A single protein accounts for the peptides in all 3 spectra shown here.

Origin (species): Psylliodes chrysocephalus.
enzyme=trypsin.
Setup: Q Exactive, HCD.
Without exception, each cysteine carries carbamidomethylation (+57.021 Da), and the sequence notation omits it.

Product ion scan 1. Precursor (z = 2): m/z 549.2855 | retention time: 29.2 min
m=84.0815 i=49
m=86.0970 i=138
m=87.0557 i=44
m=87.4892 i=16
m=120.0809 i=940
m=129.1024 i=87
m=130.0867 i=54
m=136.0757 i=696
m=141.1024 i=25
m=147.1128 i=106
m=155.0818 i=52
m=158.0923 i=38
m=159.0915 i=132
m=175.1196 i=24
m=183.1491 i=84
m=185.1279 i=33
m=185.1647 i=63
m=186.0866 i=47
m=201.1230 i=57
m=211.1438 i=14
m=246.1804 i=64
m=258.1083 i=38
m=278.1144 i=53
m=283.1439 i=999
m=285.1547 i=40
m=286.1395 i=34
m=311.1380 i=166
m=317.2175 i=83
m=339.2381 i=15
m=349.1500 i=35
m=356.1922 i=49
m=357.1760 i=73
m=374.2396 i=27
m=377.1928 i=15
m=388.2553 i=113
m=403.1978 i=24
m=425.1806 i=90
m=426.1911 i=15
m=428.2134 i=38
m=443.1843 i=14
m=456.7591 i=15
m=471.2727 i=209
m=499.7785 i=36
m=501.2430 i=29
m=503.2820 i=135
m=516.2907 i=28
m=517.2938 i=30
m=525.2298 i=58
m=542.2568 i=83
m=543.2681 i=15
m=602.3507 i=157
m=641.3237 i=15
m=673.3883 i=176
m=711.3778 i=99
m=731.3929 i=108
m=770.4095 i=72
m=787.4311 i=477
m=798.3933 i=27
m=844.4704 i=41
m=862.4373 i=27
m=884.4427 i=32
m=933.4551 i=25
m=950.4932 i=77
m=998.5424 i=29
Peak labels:
84.0815,immonium K-NH3
87.0557,immonium N
120.0809,immonium F
129.1024,y(1)-H2O
130.0867,y(1)-NH3
136.0757,immonium Y
147.1128,y(1)
158.0923,int. NA-CO
186.0866,int. NA
246.1804,y(2)
258.1083,int. DAA
278.1144,int. YN
283.1439,a(2)
285.1547,int. NAV
286.1395,int. AVD
311.1380,b(2)
317.2175,y(3)
349.1500,int. YNA
357.1760,int. AVDA
388.2553,y(4)
425.1806,b(3)
503.2820,y(5)
602.3507,y(6)
673.3883,y(7)
770.4095,y(8)-NH3
787.4311,y(8)
950.4932,y(9)
Shortlist:
1. FYNAVDAAVK (99%)

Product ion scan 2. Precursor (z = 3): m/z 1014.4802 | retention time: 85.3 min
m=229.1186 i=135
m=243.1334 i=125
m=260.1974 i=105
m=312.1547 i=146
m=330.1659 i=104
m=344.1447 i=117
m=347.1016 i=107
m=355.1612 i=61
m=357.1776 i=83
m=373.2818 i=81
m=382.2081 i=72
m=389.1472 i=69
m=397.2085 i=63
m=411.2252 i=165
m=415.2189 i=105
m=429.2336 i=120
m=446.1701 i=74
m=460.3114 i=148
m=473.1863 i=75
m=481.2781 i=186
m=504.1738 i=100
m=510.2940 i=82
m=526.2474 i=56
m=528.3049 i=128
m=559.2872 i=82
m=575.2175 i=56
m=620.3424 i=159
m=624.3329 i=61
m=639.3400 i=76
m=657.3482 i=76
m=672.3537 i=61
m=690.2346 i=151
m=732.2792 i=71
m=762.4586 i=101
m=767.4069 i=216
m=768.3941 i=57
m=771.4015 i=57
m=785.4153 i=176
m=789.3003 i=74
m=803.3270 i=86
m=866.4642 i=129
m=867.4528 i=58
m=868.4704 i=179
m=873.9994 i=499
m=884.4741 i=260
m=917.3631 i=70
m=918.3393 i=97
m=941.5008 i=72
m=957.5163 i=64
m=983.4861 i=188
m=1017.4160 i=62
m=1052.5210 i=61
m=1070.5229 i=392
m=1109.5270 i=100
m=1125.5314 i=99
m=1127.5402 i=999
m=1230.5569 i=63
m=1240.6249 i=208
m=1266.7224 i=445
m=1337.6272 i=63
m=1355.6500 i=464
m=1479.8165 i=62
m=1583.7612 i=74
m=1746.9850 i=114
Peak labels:
229.1186,int. VE
243.1334,b(2)
260.1974,y(2)
312.1547,b(3)-H2O
330.1659,b(3)
344.1447,int. VED
347.1016,int. GEC
357.1776,int. VEQ
373.2818,y(3)
389.1472,int. ECV
411.2252,b(4)-H2O
415.2189,int. ESVV
429.2336,b(4)
446.1701,int. VGEC
460.3114,y(4)
473.1863,int. EDID
504.1738,int. CVED
510.2940,b(5)-H2O
528.3049,b(5)
620.3424,y(5)
639.3400,b(6)-H2O
657.3482,b(6)
767.4069,y(6)
785.4153,b(7)
866.4642,b(8)-H2O
867.4528,b(8)-NH3
868.4704,y(7)
884.4741,b(8)
941.5008,b(9)
983.4861,y(8)
1052.5210,b(10)-H2O
1070.5229,b(10)
1109.5270,y(10)-H2O
1127.5402,y(10)
1230.5569,b(11)
1240.6249,y(11)
1337.6272,y(12)-H2O
1355.6500,y(12)
1583.7612,y(14)
Shortlist:
1. IESVVEQVGECVEDIDLGSDTFCSLIK (99%)

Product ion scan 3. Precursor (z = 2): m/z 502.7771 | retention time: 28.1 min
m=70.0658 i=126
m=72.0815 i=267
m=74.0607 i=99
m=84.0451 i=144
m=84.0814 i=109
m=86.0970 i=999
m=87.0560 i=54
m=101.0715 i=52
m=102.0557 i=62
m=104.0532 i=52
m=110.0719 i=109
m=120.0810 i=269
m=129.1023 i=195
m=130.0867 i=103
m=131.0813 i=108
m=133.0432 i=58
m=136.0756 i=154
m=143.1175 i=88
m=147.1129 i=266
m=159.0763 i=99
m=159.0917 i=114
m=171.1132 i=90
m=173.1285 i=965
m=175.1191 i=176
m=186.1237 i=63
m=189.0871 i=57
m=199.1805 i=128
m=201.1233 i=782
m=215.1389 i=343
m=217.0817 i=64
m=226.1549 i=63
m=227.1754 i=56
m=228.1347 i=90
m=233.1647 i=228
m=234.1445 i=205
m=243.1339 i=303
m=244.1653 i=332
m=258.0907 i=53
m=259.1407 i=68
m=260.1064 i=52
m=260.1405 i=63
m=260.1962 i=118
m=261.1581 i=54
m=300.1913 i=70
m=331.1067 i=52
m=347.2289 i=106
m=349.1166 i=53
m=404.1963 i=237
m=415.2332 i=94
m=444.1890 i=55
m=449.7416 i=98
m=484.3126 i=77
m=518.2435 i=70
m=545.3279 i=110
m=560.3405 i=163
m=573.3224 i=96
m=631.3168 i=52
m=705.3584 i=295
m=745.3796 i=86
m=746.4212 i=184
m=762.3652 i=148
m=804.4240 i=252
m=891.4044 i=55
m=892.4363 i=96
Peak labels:
70.0658,immonium P
72.0815,immonium V
74.0607,immonium T
84.0814,immonium K-NH3
86.0970,immonium L/I
129.1023,y(1)-H2O
130.0867,y(1)-NH3
133.0432,immonium C(cam)
147.1129,y(1)
173.1285,a(2)
189.0871,int. ST
201.1233,b(2)
215.1389,int. TL
226.1549,y(2)-H2O
244.1653,y(2)
260.1064,int. VC
300.1913,b(3)
331.1067,int. CST-H2O
349.1166,int. CST
545.3279,y(5)
705.3584,y(6)
804.4240,y(7)
Shortlist:
1. SLVCSTLPK (99%)

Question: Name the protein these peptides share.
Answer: Uncharacterized protein (PSYICH_LOCUS2365, A0A9P0CK82).

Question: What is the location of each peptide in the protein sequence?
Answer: IESVVEQVGECVEDIDLGSDTFCSLIK (69-95), SLVCSTLPK (180-188), FYNAVDAAVK (213-222).

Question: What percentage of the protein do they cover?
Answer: 20% coverage, from 46 of 231 residues.